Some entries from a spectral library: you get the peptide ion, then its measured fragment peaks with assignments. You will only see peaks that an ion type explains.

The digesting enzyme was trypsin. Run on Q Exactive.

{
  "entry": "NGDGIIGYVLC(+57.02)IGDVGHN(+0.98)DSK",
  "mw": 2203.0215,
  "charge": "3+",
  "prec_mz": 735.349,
  "Mz": [172.0718,221.0922,234.1454,320.1608,327.0943,334.1759,344.1207,433.2459,464.1978,601.2601,658.2788,757.3479,929.3957,1042.4789,1202.5099,1315.5896],
  "intensity": [21,17,26,24,16,28,26,15,36,21,56,51,100,52,65,57],
  "label": ["b2","GY internal","y2","GYV internal","b4-NH3","IGY internal","b4","IGYV internal","y4","y5","y6","y7","y9","y10","y11","y12"]
}
Chance of being right: 0.95

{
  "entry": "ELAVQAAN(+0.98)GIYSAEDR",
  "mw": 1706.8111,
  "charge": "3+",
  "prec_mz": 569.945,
  "Mz": [136.0759,143.1183,171.1135,175.1192,215.1394,228.1352,243.1346,244.0936,290.1464,296.1613,314.1724,395.2293,419.1884,490.2267,577.2591,594.3253,722.3129,740.3223,855.4237,910.4261,1025.4536,1096.4948],
  "intensity": [57,7,6,24,12,6,7,6,17,5,6,8,9,25,67,7,5,100,8,15,9,5],
  "label": ["immonium Y","AV-CO internal","AV internal","y1","a2","VQ internal","b2","AN(+0.98)G internal","y2","b3-H2O","b3","b4-H2O","y3","y4","y5","b6-H2O","y6-H2O","y6","b9","y8","y9","y10"]
}
Chance of being right: 0.99

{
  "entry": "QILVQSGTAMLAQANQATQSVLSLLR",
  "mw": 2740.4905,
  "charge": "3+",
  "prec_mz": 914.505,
  "Mz": [200.1033,214.1548,242.1494,288.2034,338.2073,341.2186,355.2343,401.2868,488.3193,601.4030,787.5063,880.4868,1011.5242,1016.6074,1087.6475,1215.7017,1329.7590,1400.7891],
  "intensity": [14,28,21,16,11,11,19,11,31,15,19,17,28,56,100,33,26,24],
  "label": ["AQ internal","a2","b2","y2","b3-NH3","LVQ internal","b3","y3","y4","y5","y7","b9-H2O","b10-H2O","y9","y10","y11","y12","y13"]
}
Chance of being right: 0.99

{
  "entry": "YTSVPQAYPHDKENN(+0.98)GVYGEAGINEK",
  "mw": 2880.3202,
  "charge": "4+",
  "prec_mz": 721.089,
  "Mz": [198.1225,226.1188,237.1235,247.1080,265.1185,297.1560,334.1396,373.1727,390.1986,460.2196,560.3047,631.3415,760.3845,817.4053,980.4690,1079.5411,1136.5593,1251.5872,1365.6240,1874.8412,1954.8818,1971.9012,2134.9751,2206.0098,2317.0347,2414.1025,2431.1152],
  "intensity": [10,55,58,22,27,48,40,13,39,30,38,50,17,94,85,10,88,26,13,23,27,97,18,37,16,9,100],
  "label": ["PQ-CO internal","PQ internal","a2","b2-H2O","b2","PQA internal","b3-H2O","y3-NH3","y3","PQAY internal","y5","y6","y7","y8","y9","y10","y11","y12","y13","y17","y18-NH3","y18","y19","y20","y21-NH3","y22-NH3","y22"]
}
Chance of being right: 0.98

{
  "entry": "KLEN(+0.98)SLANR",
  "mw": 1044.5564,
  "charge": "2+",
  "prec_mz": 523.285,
  "Mz": [84.0813,86.0972,101.1077,112.0874,175.1193,224.1758,242.1866,289.1627,353.2188,360.2004,371.2300,473.2836,486.2569,560.3157,658.3189,675.3431,786.3719,804.3870,917.4723,1045.5652],
  "intensity": [100,16,9,3,11,7,5,3,4,6,3,5,5,72,5,46,12,77,49,33],
  "label": ["immonium K-NH3","immonium L/I","a1","immonium R-NH3","y1","b2-H2O","b2","y2","b3-H2O","y3","b3","y4","b4","y5","y6-NH3","y6","y7-H2O","y7","y8","precursor"]
}
Chance of being right: 0.99